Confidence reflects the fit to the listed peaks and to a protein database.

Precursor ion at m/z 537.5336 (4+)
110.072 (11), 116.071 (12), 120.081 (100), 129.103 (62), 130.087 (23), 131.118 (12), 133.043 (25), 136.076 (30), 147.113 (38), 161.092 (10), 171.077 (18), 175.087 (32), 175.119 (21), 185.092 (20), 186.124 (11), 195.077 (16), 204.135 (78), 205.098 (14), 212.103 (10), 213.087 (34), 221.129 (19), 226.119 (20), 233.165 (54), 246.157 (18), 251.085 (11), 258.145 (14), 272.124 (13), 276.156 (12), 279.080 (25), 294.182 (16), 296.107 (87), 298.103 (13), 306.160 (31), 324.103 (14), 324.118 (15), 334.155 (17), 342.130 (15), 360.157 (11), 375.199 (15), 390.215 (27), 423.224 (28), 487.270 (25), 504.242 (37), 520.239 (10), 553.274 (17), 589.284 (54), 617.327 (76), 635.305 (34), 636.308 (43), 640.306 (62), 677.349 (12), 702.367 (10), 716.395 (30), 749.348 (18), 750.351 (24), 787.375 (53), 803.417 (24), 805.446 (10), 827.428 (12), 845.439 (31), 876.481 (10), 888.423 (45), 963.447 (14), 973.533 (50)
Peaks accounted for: 147.11 [y1], 677.35 [y6], 805.45 [y7], 876.48 [y8], 973.53 [y9], 487.27 [y9^2], 129.10 [y1-H2O], 130.09 [y1-NH3], 233.17 [a2], 120.08 [F immonium]
Putative peptide: FIEGASGPQSSIPAKDKEASK
Match probability: 90%
Modified residues: none
Theoretical neutral mass: 2146.0906 Da
Mass error: +6.8 ppm
Explained intensity: 22%
Cleavages seen: 5 of 20
Source protein: Sodium-dependent phosphate transport protein 2B (Slc34a2, Q9DBP0)
Protein positions: 17-37
Protein's organism: Mus musculus
Measured neutral mass: 2146.105 Da
Order taken from the database: F1-I12, D16-S20

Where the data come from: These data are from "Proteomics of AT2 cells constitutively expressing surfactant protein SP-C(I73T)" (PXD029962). The sample comes from Mus musculus. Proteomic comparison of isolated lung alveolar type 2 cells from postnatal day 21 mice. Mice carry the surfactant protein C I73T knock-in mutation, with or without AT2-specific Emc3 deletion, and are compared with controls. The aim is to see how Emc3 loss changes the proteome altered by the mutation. Conditions of this sample: strain: C57BL/6J; material: isolated lung alveolar type 2 cells; genotype: Sftpc I73T knock-in (I73T/CreERT). The digestion used trypsin. Mass spectrometer: Q Exactive HF. Fragmentation method: HCD.